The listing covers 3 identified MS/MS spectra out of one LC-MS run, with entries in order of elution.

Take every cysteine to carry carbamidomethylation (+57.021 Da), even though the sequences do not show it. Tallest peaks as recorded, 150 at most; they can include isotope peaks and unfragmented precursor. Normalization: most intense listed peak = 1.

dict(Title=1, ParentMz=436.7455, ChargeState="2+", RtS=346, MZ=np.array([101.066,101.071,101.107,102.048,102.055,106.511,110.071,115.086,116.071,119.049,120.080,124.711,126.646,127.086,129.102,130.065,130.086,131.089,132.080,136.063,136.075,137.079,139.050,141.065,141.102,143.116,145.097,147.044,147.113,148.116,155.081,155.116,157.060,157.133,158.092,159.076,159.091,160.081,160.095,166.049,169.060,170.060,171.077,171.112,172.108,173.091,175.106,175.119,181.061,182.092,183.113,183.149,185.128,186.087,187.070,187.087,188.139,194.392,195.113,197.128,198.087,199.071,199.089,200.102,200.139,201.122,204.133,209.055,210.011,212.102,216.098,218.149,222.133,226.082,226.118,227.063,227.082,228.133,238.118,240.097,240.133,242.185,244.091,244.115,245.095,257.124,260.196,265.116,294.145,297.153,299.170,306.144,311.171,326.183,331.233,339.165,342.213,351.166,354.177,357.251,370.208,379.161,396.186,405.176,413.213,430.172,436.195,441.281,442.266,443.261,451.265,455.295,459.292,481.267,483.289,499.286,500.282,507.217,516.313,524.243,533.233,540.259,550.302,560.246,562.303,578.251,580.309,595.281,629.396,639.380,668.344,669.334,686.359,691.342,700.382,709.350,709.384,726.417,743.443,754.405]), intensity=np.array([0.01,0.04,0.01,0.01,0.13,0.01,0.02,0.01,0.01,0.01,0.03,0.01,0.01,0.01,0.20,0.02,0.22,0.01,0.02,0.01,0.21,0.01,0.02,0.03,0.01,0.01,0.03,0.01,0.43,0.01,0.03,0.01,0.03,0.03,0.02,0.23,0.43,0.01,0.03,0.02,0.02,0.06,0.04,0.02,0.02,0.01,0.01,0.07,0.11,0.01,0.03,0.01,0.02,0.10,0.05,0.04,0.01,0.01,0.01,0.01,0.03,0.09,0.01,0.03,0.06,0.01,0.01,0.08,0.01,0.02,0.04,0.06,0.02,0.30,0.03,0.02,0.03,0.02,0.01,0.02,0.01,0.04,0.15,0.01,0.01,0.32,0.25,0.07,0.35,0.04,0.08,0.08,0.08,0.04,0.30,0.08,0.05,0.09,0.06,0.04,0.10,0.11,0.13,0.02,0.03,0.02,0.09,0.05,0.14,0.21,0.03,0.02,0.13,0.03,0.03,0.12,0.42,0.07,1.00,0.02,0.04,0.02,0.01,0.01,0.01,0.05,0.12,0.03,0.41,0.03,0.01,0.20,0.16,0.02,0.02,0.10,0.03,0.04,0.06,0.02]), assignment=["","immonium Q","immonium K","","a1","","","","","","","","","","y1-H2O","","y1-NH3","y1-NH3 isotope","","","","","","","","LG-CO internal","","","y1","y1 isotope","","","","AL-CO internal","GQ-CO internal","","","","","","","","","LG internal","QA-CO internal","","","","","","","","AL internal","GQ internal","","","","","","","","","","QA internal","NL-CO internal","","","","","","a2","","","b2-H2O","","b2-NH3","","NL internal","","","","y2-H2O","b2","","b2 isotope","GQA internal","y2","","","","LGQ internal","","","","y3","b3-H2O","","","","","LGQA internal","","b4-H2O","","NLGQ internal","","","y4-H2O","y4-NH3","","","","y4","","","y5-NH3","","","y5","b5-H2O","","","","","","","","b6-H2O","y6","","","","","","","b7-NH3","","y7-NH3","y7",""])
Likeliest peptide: ENLGQALK
Probability correct: 99%
Could also be: -
Formula: C37H65N11O13
Precursor mass error: +0.1 ppm
Bond coverage: 7 of 7

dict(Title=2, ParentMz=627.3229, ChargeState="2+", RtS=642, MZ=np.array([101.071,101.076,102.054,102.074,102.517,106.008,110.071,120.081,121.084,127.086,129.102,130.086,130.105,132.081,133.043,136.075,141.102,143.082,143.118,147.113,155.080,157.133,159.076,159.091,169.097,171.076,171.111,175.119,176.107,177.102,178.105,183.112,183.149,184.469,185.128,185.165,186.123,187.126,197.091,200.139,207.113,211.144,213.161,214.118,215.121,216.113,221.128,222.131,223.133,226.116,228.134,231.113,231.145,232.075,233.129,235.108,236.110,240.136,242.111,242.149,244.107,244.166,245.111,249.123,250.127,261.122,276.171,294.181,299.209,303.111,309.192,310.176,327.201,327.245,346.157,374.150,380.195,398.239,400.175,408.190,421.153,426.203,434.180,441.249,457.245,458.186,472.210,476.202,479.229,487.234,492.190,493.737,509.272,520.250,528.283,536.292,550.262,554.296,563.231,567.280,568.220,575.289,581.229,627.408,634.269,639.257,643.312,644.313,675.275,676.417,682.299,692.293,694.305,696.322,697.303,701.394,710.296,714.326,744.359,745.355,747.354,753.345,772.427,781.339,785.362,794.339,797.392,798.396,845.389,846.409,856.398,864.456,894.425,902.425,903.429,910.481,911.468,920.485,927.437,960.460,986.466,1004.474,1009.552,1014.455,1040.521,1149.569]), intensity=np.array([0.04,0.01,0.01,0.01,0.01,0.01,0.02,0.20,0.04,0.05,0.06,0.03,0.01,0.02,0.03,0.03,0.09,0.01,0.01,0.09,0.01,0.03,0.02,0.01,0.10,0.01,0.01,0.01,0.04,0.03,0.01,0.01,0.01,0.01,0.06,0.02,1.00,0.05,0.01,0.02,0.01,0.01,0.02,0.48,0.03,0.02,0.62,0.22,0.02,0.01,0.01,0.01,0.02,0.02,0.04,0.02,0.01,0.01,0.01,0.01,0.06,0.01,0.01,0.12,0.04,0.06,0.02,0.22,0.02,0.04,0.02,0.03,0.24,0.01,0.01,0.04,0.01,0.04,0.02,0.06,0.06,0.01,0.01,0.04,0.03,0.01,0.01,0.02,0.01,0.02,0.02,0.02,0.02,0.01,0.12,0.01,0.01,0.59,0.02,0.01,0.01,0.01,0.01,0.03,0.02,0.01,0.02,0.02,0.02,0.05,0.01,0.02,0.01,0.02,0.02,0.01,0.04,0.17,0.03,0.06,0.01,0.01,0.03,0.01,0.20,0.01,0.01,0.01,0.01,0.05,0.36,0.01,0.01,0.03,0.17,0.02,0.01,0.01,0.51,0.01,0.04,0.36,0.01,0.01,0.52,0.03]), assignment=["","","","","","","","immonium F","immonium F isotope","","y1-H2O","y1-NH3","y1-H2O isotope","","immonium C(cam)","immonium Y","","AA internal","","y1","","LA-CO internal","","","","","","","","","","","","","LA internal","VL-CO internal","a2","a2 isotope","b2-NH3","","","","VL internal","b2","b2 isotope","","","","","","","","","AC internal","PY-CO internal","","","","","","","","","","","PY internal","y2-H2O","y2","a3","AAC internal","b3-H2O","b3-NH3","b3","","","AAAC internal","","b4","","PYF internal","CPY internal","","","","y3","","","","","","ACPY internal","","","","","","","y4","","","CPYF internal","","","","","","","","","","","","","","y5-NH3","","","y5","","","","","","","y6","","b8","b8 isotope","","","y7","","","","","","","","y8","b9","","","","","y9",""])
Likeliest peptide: NVLAAACPYFK
Probability correct: 99%
Could also be: -
Formula: C58H88N14O15S
Precursor mass error: +3.0 ppm
Bond coverage: 9 of 10

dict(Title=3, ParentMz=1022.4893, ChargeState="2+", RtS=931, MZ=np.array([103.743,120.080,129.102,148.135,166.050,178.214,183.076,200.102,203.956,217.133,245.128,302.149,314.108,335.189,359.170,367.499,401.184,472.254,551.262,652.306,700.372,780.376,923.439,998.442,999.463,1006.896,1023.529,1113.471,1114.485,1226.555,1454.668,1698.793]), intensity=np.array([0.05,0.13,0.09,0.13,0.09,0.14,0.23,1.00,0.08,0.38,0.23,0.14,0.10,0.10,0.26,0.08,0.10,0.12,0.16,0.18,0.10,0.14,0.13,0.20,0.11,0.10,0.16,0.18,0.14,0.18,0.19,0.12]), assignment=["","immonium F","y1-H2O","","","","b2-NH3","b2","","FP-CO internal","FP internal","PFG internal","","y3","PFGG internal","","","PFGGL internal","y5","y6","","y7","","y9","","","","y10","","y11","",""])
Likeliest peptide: AQFPFGGLLDSMQTSETSK
Probability correct: 90%
Could also be: -
Formula: C89H138N22O31S
Precursor mass error: +1.0 ppm
Bond coverage: 8 of 18

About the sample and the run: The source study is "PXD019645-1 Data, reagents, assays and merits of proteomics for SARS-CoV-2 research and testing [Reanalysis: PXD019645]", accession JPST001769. Digestion was done with trypsin. Measured on Orbitrap Fusion Lumos.